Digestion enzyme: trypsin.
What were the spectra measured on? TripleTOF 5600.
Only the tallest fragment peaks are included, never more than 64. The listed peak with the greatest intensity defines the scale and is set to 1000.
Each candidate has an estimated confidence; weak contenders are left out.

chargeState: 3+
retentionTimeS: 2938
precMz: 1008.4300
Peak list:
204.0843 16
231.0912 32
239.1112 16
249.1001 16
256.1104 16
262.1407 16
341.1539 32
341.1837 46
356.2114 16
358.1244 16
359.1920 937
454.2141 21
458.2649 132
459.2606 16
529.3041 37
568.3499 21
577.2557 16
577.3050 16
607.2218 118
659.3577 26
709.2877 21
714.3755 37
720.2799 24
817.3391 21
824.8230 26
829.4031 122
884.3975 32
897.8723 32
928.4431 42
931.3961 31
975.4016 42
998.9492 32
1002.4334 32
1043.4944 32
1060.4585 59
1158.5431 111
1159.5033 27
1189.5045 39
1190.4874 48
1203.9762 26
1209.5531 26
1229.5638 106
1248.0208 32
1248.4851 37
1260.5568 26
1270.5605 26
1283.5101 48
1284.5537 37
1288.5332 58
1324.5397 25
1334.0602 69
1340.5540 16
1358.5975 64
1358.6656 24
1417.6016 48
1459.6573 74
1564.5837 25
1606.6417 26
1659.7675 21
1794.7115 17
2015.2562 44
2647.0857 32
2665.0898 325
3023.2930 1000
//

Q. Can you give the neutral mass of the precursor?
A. The value is 3022.268 Da, the product of (m/z − 1.00728) and 3.

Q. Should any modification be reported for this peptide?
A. Yes; phosphorylation on S3 and oxidation on M13.

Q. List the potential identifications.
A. RDS(+79.97)PAPINEEVEM(+15.99)TEADDVDNAAVPDK (99%)

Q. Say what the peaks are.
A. 262.1407: y2 | 359.1920: y3 | 458.2649: y4 | 529.3041: y5 | 714.3755: y7 | 829.4031: y8 | 1043.4944: y10 | 1158.5431: y11 | 1229.5638: y12 | 1358.5975: y13 | 1459.6573: y14 | 607.2218: b5 | 931.3961: b8 | 1060.4585: b9 | 1189.5045: b10 | 1288.5332: b11 | 1417.6016: b12 | 1794.7115: b15 | 897.8723: b15^2 | 1248.0208: b22^2 | 1283.5101: b23^2 | 2665.0898: b24 | 341.1837: y3-H2O | 1284.5537: y24-NH3^2 | 341.1539: b3-H3PO4 | 1270.5605: b11-H2O | 824.8230: b14-NH3^2 | 884.3975: b16-H3PO4^2 | 1203.9762: b21-NH3^2 | 2647.0857: b24-H2O | 1324.5397: b24-NH3^2 | 1260.5568: a11 | 1002.4334: precursor-H2O^3 | 3023.2930: precursor

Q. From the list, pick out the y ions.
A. y2, y3, y4, y5, y7, y8, y10, y11, y12, y13 and y14.